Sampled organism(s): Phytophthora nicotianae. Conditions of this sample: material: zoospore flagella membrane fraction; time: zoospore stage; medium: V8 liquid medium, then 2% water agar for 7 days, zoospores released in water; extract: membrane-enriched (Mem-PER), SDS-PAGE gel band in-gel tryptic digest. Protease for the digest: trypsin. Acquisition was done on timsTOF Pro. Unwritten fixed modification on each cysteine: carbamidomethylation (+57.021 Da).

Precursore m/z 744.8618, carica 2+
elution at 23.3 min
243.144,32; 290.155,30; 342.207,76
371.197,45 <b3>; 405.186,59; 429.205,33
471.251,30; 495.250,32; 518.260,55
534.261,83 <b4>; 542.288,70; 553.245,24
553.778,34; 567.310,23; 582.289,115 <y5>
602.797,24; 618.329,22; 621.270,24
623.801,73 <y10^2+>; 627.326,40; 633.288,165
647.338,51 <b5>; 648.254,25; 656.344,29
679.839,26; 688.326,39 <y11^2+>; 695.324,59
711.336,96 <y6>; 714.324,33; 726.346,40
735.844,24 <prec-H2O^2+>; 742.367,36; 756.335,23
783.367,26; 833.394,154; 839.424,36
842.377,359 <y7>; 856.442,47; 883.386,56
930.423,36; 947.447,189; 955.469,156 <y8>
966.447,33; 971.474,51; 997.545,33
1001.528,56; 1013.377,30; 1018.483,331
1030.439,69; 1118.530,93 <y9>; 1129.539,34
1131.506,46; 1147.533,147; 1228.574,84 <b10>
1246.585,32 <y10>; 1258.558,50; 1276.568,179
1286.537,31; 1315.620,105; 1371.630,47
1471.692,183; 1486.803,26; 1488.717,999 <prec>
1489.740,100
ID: LEQYLMEGTYNK (99%)
Mods: none
Molecular formula: C66H101N15O22S
Calculated mass: 1487.6966 Da
Backbone bonds with an ion: 8 of 11
Precursor neutral mass: 1487.709 Da